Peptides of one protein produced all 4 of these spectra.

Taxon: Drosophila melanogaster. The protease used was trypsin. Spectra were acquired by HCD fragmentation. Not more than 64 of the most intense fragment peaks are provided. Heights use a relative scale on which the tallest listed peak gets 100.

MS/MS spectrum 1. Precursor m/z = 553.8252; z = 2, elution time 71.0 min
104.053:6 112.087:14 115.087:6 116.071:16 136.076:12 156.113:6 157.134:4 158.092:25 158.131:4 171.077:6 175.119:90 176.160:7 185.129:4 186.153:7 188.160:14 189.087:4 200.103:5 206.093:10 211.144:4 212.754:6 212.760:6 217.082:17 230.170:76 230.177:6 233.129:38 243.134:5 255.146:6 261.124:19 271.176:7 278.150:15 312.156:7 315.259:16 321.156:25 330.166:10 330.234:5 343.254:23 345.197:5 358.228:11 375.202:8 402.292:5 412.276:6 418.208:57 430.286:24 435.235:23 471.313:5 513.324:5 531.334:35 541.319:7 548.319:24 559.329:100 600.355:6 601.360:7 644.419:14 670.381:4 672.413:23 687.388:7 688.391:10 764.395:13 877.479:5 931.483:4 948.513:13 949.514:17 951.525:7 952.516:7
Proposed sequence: [TMT6plex]-LSEIPYR, 98%
Fragment annotation:
175.119,y1 +R
435.235,y3 +PY
548.319,y4 +I
764.395,y6 +SE
343.254,b1 +[TMT6plex]-L
430.286,b2 +S
559.329,b3 +E
672.413,b4 +I
158.092,y1-NH3
321.156,y2-NH3
418.208,y3-NH3
412.276,b2-H2O
541.319,b3-H2O
315.259,a1
402.292,a2
531.334,a3
644.419,a4
189.087,internal SE-CO
211.144,internal IP
217.082,internal SE
233.129,internal PY-CO
243.134,internal EI
261.124,internal PY
312.156,internal SEI-H2O
330.166,internal SEI
112.087,immonium R-NH3
136.076,immonium Y
230.170,cleaved tag

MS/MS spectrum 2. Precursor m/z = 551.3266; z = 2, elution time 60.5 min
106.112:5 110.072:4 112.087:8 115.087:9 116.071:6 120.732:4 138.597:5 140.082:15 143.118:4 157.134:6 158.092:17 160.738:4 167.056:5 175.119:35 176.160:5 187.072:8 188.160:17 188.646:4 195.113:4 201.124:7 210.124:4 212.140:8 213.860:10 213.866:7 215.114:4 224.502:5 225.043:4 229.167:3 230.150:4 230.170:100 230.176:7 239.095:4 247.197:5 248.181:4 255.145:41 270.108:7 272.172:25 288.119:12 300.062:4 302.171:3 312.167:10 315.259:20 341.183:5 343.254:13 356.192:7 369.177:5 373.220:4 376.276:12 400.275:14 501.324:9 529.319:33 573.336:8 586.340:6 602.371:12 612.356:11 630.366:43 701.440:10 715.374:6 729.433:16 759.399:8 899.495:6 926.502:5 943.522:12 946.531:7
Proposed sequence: [TMT6plex]-IGETVTPR, 99%
Fragment annotation:
175.119,y1 +R
272.172,y2 +P
373.220,y3 +T
573.336,y5 +TV
759.399,y7 +GE
343.254,b1 +[TMT6plex]-I
400.275,b2 +G
529.319,b3 +E
630.366,b4 +T
729.433,b5 +V
158.092,y1-NH3
255.145,y2-NH3
356.192,y3-NH3
612.356,b4-H2O
315.259,a1
501.324,a3
602.371,a4
701.440,a5
187.072,internal GE
201.124,internal TV
270.108,internal GET-H2O
288.119,internal GET
302.171,internal TVT
112.087,immonium R-NH3
230.170,cleaved tag

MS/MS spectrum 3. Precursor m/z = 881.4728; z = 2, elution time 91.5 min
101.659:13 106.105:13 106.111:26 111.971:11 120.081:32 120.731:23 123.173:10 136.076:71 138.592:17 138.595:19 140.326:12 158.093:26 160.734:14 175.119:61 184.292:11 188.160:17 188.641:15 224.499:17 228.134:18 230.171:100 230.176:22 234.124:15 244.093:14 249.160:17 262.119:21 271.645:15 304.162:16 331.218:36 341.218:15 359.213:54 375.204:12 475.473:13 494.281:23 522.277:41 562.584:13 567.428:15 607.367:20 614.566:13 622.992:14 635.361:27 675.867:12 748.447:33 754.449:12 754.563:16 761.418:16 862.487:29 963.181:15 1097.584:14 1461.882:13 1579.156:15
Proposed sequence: [TMT6plex]-EYLLNFIASSGYR, 99%
Fragment annotation:
175.119,y1 +R
359.213,b1 +[TMT6plex]-E
522.277,b2 +Y
635.361,b3 +L
748.447,b4 +L
862.487,b5 +N
158.093,y1-NH3
331.218,a1
494.281,a2
607.367,a3
228.134,internal LN
234.124,internal NF-CO
262.119,internal NF
341.218,internal LLN
375.204,internal LNF
120.081,immonium F
136.076,immonium Y
230.171,cleaved tag

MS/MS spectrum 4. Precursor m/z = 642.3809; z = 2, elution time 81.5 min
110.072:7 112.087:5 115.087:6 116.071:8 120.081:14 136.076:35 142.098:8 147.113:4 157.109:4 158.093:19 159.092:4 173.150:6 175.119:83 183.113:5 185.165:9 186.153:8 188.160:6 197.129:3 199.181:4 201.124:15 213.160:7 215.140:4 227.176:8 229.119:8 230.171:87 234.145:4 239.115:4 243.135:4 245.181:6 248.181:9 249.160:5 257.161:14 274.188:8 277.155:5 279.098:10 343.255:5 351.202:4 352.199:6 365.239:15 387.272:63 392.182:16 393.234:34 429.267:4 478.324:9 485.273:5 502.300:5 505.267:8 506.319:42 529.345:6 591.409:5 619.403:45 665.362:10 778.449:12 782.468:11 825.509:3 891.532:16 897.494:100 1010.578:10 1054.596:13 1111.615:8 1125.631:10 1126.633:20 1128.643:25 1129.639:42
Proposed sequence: [TMT6plex]-YLIYDIVR, 99%
Fragment annotation:
175.119,y1 +R
274.188,y2 +V
387.272,y3 +I
502.300,y4 +D
665.362,y5 +Y
778.449,y6 +I
891.532,y7 +L
393.234,b1 +[TMT6plex]-Y
506.319,b2 +L
619.403,b3 +I
782.468,b4 +Y
897.494,b5 +D
1010.578,b6 +I
157.109,y1-H2O
158.093,y1-NH3
257.161,y2-NH3
485.273,y4-NH3
365.239,a1
478.324,a2
591.409,a3
185.165,internal IV-CO
199.181,internal LI-CO
201.124,internal DI-CO
213.160,internal IV
227.176,internal LI
229.119,internal DI
249.160,internal IY-CO
277.155,internal IY
279.098,internal YD
392.182,internal IYD
505.267,internal LIYD
112.087,immonium R-NH3
136.076,immonium Y
230.171,cleaved tag

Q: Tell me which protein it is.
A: mRNA-capping enzyme (mRNA-cap, Q9VY44).

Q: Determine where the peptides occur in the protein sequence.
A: LSEIPYR (319-325), IGETVTPR (386-393), YLIYDIVR (394-401), EYLLNFIASSGYR (595-607).

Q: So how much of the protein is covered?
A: 36 of 649 residues; coverage 6%.